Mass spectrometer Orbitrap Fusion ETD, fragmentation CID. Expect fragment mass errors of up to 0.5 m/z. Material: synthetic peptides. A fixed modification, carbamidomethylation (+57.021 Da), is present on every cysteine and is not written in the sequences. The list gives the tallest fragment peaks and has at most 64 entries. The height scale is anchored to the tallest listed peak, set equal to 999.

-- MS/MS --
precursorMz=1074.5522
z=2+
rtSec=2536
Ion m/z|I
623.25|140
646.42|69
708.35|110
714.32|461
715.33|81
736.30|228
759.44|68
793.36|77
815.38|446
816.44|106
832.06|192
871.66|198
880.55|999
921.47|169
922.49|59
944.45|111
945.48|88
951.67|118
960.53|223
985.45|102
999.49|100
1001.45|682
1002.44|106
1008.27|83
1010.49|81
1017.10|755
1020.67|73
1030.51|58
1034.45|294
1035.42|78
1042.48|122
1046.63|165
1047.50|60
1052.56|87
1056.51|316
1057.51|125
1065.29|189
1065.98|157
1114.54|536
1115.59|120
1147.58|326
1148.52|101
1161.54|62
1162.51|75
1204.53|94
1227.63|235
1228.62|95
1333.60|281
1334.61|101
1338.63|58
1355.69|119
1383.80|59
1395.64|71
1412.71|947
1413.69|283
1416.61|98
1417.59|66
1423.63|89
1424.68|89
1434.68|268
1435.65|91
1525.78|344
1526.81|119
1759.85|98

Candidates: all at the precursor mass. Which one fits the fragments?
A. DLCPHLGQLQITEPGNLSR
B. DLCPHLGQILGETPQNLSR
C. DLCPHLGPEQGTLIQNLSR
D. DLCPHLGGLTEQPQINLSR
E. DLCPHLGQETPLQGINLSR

B, i.e. DLCPHLGQILGETPQNLSR. Tally of matched b and y ions: 17 for A, 23 for B, 15 for C, 12 for D and 14 for E.

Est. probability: 99%
Labelled peaks: b5 623.25 | a6 708.35 | y6 714.32 | y6 13C 715.33 | b6 736.30 | b7 793.36 | y7 815.38 | y7 13C 816.44 | y15^2 832.06 | y16^2 880.55 | b8 921.47 | b8 13C 922.49 | y8 944.45 | y17^2 960.53 | y9 1001.45 | y9 13C 1002.44 | y18^2 1017.10 | b9 1034.45 | b9 13C 1035.42 | y10 1114.54 | y10 13C 1115.59 | b10 1147.58 | b10 13C 1148.52 | b11 1204.53 | y11 1227.63 | y11 13C 1228.62 | b12 1333.60 | b12 13C 1334.61 | y12-NH3 1338.63 | y12 1355.69 | y13-NH3 1395.64 | y13 1412.71 | y13 13C 1413.69 | b13-H2O 1416.61 | b13 1434.68 | b13 13C 1435.65 | y14 1525.78 | y14 13C 1526.81 | y16 1759.85